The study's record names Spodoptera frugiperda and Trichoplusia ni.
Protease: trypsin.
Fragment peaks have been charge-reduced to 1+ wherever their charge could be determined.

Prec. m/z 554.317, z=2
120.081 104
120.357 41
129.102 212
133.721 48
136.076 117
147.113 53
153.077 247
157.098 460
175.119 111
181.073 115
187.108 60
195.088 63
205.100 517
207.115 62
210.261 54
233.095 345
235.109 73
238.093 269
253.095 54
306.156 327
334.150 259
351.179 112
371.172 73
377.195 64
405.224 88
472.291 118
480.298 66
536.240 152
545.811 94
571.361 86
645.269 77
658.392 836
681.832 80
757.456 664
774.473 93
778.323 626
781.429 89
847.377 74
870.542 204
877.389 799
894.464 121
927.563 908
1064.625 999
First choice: (+43.01)-HGLVSVSPLR (confidence 90%)
Elemental formula: C48H82N16O14
Monoisotopic mass: 1106.6196 Da
Share of listed intensity explained: 38%
Precursor neutral mass: 1106.619 Da
Order taken from the database: S7-L9
Fragment matches:
120.081 104 n/a
120.357 41 n/a
129.102 212 n/a
133.721 48 n/a
136.076 117 n/a
147.113 53 n/a
153.077 247 a1
157.098 460 n/a
175.119 111 y1
181.073 115 b1
187.108 60 n/a
195.088 63 n/a
205.100 517 n/a
207.115 62 n/a
210.261 54 n/a
233.095 345 n/a
235.109 73 n/a
238.093 269 b2
253.095 54 n/a
306.156 327 n/a
334.150 259 n/a
351.179 112 b3
371.172 73 n/a
377.195 64 n/a
405.224 88 n/a
472.291 118 y4
480.298 66 n/a
536.240 152 n/a
545.811 94 parent-NH3++
571.361 86 y5
645.269 77 n/a
658.392 836 y6
681.832 80 n/a
757.456 664 y7
774.473 93 n/a
778.323 626 n/a
781.429 89 n/a
847.377 74 n/a
870.542 204 y8
877.389 799 n/a
894.464 121 n/a
927.563 908 y9
1064.625 999 n/a